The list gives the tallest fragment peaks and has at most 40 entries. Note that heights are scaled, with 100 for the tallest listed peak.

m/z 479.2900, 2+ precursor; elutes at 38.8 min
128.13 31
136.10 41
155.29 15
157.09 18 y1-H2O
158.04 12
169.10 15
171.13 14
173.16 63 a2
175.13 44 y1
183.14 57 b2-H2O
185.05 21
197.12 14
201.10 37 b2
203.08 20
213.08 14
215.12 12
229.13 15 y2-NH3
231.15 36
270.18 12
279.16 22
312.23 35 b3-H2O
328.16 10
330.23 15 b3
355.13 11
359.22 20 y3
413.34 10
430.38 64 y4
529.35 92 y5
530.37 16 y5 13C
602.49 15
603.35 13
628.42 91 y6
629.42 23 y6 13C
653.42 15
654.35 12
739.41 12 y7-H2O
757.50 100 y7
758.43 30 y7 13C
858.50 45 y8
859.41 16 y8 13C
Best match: VTEVVALAR
Probability correct: 99%
Theoretical neutral mass: 956.5655 Da | Precursor error: -0.0 ppm | Bonds covered: 7 of 8 | Protein's organism: Mycolicibacterium smegmatis | Order not shown by the fragments: L7-A8

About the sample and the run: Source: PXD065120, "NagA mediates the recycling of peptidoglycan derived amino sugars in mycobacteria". The sample was sourced from Mycolicibacterium smegmatis. The sample: material: whole cells; medium: Middlebrook 7H9; time: mid-exponential phase (OD600 0.8); genotype: wild type. Protein cleavage by trypsin. Instrument = Orbitrap Fusion. MS2 resolution: low (0.5 m/z tolerance).